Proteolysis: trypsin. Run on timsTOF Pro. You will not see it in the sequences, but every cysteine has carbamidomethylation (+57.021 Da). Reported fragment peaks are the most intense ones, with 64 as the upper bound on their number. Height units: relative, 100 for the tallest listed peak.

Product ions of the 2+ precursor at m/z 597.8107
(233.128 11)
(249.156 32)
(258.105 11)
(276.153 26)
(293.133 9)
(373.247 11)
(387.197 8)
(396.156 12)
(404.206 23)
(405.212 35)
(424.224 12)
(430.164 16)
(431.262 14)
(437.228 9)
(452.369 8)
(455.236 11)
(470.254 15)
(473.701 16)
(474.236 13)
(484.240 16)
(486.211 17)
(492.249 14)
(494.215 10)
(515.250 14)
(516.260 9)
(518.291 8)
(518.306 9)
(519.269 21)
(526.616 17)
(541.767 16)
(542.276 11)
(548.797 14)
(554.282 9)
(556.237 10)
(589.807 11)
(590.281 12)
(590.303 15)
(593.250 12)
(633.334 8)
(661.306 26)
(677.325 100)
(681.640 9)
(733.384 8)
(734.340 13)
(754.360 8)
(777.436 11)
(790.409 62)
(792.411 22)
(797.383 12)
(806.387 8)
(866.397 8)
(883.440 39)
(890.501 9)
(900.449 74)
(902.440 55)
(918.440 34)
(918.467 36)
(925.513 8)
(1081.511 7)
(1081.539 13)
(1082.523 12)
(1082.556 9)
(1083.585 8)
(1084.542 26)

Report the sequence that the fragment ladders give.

Neutral precursor mass: 1193.607 Da, from m/z 597.8107 at charge 2+.

y ladder, read from the C-terminal end, beginning with water plus a proton (19.018):
y2 276.153: +257.135 = a gap that fits A + W, or E + K, or R + T (order open)
y3 404.206: +128.053 = Q
y4 590.303: +186.097 = W
y5 677.325: +87.022 = S
y6 790.409: +113.084 = L/I
y7 918.467: +128.058 = Q
y8 1081.539: +163.072 = Y
Delta (MH+ - last y): 113.08 = L/I

b series, N-terminal end first, starting from the mass of a proton (1.007):
b ion 405.212: +404.205 = an unread stretch
b ion 518.291: +113.079 = L/I

Together the steps give LYQLSWQ[257.135], with each open stretch written as its mass. Any L could be I.

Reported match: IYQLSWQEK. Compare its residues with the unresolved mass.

EK weighs 257.138, for the gap of 257.135.
Its calculated mass is 1193.608 Da, and the precursor gives 1193.607.

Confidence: confident, 99%
Ions assigned: 276.15 (y2), 404.21 (y3), 590.30 (y4), 677.33 (y5), 790.41 (y6), 918.47 (y7), 1081.54 (y8), 405.21 (b3), 518.29 (b4), 900.45 (y7-H2O), 387.20 (b3-H2O), 902.44 (b7-NH3), 249.16 (a2)